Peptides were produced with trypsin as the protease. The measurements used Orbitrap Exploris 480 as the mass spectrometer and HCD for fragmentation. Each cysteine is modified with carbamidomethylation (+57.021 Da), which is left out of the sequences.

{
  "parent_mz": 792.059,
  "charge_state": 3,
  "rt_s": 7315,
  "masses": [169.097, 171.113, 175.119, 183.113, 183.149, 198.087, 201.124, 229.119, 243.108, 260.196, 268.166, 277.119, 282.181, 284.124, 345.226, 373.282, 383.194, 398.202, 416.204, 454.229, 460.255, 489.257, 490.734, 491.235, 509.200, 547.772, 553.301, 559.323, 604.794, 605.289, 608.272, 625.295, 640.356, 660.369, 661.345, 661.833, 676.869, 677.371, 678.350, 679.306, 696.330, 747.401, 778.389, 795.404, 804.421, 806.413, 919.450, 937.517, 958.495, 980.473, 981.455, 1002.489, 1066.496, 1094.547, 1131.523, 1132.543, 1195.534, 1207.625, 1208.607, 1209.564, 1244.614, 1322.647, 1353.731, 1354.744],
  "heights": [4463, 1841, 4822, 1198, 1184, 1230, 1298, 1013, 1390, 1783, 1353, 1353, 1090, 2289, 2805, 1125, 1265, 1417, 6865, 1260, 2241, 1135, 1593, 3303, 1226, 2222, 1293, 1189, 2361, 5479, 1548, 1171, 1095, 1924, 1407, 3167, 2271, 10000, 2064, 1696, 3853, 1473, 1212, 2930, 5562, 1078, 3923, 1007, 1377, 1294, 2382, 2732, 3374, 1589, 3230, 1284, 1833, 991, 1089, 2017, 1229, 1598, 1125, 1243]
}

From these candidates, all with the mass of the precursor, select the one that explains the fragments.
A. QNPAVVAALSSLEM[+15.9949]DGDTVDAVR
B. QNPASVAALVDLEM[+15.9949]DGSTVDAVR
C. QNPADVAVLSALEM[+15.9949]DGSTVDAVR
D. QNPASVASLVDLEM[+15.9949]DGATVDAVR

C, which is QNPADVAVLSALEM[+15.9949]DGSTVDAVR.

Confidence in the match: very strong
Fragment annotation: 175.119 (y1); 243.108 (b2); 284.124 (internal-PAD); 345.226 (y3); 383.194 (internal-PADV); 454.229 (internal-PADVA); 460.255 (y4); 509.200 (b5-NH3); 553.301 (internal-PADVAV); 559.323 (y5); 608.272 (b6-NH3); 625.295 (b6); 660.369 (y6); 679.306 (b7-NH3); 696.330 (b7); 747.401 (y7); 795.404 (b8); 804.421 (y8); 919.450 (y9); 1002.489 (y10-CH4SO); 1066.496 (y10); 1131.523 (y11-CH4SO); 1195.534 (y11); 1244.614 (y12-CH4SO)